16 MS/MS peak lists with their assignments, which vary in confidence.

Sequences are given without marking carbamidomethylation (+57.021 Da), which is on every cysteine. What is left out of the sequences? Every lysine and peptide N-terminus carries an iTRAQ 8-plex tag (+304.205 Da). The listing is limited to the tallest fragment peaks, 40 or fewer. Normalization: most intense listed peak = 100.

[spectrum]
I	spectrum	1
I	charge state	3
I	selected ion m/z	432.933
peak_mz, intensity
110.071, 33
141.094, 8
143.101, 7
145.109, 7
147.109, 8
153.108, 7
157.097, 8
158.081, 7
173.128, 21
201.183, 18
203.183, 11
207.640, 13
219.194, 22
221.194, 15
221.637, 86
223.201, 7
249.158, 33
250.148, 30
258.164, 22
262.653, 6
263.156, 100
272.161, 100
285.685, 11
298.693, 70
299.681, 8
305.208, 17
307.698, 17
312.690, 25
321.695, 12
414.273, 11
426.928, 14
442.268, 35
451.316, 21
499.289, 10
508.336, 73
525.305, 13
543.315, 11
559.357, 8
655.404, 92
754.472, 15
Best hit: no peptide assigned

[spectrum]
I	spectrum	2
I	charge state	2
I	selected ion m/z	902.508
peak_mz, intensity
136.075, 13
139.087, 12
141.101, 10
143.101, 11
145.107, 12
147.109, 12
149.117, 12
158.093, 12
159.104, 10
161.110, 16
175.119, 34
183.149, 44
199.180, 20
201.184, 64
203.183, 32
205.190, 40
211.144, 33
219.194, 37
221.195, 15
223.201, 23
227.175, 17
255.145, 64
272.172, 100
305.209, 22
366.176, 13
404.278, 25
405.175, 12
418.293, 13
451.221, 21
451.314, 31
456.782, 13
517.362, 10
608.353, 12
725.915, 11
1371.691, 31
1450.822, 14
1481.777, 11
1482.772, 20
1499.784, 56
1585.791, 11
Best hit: no reliable match

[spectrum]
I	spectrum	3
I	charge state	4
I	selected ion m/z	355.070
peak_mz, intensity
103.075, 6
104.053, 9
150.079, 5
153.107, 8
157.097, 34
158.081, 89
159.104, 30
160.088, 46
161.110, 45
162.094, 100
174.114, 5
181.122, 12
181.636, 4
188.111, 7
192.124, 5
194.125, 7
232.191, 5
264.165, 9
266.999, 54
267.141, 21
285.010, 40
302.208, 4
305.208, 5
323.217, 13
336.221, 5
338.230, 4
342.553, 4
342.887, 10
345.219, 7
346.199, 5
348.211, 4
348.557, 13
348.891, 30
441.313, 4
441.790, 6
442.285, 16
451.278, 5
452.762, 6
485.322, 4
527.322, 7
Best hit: no confident match

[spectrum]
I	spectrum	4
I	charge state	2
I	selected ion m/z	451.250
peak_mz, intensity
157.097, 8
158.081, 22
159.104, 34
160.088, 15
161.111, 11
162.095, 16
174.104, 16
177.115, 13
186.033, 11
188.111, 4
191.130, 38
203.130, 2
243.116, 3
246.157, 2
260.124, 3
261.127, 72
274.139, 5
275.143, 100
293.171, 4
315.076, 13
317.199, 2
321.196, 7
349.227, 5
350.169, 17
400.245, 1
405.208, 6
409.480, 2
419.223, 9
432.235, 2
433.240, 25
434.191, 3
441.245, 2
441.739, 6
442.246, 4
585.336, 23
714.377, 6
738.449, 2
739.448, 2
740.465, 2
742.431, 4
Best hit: no reliable match

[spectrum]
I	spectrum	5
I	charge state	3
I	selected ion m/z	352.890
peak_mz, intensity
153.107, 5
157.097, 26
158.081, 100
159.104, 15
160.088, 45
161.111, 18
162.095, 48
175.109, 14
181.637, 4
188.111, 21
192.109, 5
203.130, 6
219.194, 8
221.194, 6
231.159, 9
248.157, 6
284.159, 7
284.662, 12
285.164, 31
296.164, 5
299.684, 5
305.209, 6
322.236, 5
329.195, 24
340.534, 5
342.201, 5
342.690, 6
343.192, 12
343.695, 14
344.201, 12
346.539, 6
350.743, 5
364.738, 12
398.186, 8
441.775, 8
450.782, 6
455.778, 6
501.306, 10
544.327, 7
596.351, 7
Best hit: none found

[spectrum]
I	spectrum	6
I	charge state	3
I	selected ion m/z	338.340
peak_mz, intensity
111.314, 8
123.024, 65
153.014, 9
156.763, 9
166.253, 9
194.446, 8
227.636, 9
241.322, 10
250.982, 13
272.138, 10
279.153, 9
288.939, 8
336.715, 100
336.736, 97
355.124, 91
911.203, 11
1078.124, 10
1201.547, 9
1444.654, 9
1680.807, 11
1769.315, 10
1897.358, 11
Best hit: unknown

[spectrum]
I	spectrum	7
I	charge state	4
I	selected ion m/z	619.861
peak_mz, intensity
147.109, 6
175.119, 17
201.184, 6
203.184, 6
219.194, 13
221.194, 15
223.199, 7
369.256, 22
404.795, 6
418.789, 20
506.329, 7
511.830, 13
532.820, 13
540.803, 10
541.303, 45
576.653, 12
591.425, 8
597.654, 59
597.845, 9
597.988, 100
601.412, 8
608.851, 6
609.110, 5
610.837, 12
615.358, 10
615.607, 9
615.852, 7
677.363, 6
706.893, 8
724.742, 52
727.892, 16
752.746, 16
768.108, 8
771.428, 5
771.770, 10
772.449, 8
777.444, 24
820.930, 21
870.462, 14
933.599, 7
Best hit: KVWTSSDKGGTLER (0.85)
From protein: Tr-type G domain-containing protein (PTTT1_LOCUS10886, A0A8J9X1A3)
Protein positions: 163-176
Organism: Phaeodactylum tricornutum
Peak assignments: 175.119: y1 | 369.256: b1++ | 418.789: b2++ | 511.830: b3++ | 532.820: y7++ | 615.358: precursor-H2O++++ | 615.607: precursor-NH3++++ | 615.852: precursor-NH3++++ 13C | 677.363: y10++ | 706.893: b7++ | 727.892: y11++ | 768.108: b13+++ | 820.930: y12++ | 870.462: y13++

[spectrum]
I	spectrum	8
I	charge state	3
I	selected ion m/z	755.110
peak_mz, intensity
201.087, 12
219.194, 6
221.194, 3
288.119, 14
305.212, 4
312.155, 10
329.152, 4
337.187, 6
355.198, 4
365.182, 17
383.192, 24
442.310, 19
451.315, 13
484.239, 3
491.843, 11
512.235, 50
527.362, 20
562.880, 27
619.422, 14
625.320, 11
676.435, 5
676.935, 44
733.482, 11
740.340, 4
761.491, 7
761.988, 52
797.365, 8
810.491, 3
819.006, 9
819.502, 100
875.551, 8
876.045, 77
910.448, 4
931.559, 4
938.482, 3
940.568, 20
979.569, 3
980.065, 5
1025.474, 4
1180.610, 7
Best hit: not identified

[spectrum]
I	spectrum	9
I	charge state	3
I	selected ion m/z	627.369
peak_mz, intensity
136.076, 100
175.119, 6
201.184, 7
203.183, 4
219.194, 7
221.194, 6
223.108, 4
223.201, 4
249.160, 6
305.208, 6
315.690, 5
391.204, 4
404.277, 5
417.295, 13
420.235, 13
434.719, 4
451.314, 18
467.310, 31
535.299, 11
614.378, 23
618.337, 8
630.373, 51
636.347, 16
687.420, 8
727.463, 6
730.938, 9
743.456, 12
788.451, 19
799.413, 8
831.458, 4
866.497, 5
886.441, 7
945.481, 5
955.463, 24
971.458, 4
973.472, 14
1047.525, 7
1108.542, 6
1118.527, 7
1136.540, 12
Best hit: DSPSQLDLLKR (0.45)
Peak assignments: 175.119: y1 | 417.295: y4++ | 420.235: b1 | 630.373: y8-NH3++ | 687.420: y9++ | 730.938: y10++ | 1047.525: b7

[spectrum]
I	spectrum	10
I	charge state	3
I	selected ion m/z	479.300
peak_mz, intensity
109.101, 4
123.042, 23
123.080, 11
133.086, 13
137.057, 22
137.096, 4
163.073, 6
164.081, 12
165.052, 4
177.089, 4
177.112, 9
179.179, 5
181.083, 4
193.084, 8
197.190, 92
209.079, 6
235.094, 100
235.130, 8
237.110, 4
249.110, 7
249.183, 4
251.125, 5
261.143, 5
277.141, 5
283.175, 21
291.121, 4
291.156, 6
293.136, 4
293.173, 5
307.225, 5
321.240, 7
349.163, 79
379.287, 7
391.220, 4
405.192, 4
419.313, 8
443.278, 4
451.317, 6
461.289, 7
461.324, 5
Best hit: none found

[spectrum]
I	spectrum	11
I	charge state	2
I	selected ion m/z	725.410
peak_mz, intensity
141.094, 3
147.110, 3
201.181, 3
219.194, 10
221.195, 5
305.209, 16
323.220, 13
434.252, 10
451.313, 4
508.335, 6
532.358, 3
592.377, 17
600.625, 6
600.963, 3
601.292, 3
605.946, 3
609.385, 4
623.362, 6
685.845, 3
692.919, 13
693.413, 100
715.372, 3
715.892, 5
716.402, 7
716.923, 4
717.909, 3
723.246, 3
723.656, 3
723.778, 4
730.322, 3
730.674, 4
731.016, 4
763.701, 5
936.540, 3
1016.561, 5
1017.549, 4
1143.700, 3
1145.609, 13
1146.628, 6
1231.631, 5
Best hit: EFLTM[+15.9949]GK (0.25)
Peak assignments: 434.252: b1 | 451.313: y1 | 508.335: y2 | 693.413: precursor-CH4SO++ | 716.402: precursor-H2O++ | 1016.561: y6

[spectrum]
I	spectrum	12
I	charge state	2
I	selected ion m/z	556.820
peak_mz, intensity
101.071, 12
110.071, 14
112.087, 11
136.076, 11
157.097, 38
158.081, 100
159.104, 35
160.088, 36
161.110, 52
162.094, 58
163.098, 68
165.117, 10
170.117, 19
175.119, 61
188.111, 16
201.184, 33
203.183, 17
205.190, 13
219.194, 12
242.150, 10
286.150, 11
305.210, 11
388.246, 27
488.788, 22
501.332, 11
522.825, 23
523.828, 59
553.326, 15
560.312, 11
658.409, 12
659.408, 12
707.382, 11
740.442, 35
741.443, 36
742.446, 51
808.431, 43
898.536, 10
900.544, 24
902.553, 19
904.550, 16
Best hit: TFIQGSR (0.55)
Peak assignments: 101.071: immonium Q | 112.087: immonium R-NH3 | 175.119: y1 | 305.210: whole tag | 553.326: b2 | 560.312: y5 | 707.382: y6

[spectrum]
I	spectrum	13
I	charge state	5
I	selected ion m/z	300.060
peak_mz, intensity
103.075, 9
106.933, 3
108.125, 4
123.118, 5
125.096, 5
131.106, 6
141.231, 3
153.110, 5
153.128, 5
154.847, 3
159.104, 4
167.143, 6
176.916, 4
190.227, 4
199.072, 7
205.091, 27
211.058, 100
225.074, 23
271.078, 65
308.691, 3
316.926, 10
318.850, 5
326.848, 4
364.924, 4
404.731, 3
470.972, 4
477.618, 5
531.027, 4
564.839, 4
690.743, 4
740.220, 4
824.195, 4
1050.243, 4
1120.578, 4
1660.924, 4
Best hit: no peptide assigned

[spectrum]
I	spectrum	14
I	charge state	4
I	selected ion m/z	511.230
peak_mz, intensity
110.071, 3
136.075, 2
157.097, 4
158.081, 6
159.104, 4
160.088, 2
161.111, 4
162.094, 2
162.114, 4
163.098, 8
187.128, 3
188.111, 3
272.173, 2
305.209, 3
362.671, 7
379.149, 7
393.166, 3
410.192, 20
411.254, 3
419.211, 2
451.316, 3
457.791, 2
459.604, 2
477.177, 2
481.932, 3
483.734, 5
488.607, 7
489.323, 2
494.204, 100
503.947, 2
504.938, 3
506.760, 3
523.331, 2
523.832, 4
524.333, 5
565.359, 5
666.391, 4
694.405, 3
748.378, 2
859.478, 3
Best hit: unidentified

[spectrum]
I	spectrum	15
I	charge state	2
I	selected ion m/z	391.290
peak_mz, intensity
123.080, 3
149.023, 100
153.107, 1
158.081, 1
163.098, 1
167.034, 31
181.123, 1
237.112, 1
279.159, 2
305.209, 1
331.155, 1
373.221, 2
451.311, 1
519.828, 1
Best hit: no confident match

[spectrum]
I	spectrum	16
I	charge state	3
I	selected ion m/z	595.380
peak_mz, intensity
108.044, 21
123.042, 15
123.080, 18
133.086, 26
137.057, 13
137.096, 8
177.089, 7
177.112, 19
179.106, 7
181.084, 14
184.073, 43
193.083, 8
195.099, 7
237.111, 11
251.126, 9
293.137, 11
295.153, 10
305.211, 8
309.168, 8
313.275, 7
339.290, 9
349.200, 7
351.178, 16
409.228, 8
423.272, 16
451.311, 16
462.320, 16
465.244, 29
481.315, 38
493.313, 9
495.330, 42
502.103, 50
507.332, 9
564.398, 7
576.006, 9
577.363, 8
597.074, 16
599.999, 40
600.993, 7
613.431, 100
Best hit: unknown

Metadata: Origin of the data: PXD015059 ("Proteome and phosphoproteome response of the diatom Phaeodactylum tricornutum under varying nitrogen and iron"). Sample: Phaeodactylum tricornutum. Proteins were subjected to digestion with trypsin. Source instrument: LTQ Orbitrap Velos.